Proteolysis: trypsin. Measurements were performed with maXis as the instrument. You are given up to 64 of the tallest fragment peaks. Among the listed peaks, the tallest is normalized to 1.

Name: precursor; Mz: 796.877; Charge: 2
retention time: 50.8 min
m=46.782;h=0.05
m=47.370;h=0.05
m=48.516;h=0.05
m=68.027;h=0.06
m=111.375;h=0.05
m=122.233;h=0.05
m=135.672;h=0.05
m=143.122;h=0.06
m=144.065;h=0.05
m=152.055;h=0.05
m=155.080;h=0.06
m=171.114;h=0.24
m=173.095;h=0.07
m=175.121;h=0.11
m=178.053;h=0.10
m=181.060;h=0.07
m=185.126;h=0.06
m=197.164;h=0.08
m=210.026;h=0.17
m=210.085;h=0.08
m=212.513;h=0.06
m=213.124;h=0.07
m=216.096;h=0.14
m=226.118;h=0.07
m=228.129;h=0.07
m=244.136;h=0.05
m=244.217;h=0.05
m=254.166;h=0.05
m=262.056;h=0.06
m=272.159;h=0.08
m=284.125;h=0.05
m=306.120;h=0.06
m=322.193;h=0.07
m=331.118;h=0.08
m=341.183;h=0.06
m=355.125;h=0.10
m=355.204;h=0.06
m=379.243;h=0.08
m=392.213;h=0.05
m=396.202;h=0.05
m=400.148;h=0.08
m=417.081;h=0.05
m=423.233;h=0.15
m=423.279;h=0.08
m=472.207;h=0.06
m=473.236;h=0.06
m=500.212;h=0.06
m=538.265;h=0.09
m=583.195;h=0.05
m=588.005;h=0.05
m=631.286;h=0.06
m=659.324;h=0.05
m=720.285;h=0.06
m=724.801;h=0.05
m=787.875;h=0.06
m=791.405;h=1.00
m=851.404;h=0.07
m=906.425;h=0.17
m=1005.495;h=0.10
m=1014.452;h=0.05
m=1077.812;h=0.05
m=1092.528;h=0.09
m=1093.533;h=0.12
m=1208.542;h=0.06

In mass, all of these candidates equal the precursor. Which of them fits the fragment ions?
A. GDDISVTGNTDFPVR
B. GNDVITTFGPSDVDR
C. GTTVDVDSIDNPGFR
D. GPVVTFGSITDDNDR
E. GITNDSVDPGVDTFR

E: GITNDSVDPGVDTFR.

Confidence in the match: 99%
Explained peaks:
171.114 → b(2)+
175.121 → y(1)+
272.159 → b(3)+
322.193 → y(2)+
396.202 → y(7)++
423.233 → y(3)+
538.265 → y(4)+
787.875 → precursor-H2O++
791.405 → y(7)+
906.425 → y(8)+
1005.495 → y(9)+
1092.528 → y(10)+
1093.533 → y(10)+ iso1